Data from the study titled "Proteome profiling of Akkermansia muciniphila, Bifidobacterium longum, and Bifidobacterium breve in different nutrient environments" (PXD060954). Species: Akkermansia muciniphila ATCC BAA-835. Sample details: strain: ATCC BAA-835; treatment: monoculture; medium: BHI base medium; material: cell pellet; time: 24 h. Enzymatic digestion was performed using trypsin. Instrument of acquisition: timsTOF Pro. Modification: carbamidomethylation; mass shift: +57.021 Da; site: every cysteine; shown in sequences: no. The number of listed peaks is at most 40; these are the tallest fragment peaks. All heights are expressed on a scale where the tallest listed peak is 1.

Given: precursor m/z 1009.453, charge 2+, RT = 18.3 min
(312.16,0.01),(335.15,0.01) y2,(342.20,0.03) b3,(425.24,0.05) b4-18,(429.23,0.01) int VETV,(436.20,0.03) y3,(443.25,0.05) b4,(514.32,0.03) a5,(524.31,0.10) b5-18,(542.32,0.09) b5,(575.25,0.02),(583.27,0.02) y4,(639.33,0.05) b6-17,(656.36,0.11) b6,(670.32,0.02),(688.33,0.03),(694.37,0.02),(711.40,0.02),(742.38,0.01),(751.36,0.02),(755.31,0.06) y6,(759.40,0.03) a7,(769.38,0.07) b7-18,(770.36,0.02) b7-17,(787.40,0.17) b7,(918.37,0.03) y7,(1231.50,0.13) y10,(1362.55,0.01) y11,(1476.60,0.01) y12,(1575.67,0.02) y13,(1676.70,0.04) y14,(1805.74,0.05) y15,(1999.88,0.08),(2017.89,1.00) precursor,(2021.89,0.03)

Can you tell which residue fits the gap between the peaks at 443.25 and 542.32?
That is a gap of 99.07, so it matches valine (V) (residue mass 99.07).

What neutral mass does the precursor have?
Taking the proton mass 1.00728 off the m/z and then multiplying by 2 gives 2016.891 Da.

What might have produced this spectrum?
LVETVNMPTDYGDFTCR
Est. probability: 0.99